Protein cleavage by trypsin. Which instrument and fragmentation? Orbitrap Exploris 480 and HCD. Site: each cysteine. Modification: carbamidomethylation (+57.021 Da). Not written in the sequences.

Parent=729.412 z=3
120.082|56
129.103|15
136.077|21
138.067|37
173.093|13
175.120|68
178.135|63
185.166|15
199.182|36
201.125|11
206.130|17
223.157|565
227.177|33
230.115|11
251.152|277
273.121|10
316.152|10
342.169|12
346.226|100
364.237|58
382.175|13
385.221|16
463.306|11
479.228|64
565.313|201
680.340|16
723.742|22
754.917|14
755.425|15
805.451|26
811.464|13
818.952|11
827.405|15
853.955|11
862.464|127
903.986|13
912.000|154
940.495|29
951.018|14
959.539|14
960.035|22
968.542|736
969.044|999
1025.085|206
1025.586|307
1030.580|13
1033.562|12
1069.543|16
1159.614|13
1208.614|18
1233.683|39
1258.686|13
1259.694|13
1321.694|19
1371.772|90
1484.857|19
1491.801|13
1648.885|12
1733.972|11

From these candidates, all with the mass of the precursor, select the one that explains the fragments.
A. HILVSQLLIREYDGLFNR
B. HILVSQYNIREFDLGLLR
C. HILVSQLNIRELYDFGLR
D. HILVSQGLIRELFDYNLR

Option: D; peptide: HILVSQGLIRELFDYNLR. Matched b and y ions stand at 10 for A, 10 for B, 10 for C and 16 for D.

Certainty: 0.90
Fragment annotation: 120.082 [immonium F], 136.077 [immonium Y], 175.120 [y1], 199.182 [internal-IL-28], 223.157 [a2], 227.177 [internal-IL], 251.152 [b2], 273.121 [internal-SQG], 346.226 [b3-18], 364.237 [b3], 385.221 [y3-17], 463.306 [b4], 565.313 [y4], 680.340 [y5], 723.742 [parent-17(3+)], 754.917 [y12(2+)], 755.425 [y12(2+)+i], 811.464 [b14(2+)], 818.952 [y13(2+)], 827.405 [y6], 853.955 [y14-17(2+)], 862.464 [y14(2+)], 912.000 [y15(2+)], 940.495 [y7], 959.539 [y16-18(2+)], 960.035 [y16-17(2+)], 968.542 [y16(2+)], 969.044 [y16(2+)+i], 1025.085 [y17(2+)], 1025.586 [y17(2+)+i], 1069.543 [y8], 1208.614 [y9-17], 1321.694 [y10-17], 1491.801 [y12-17]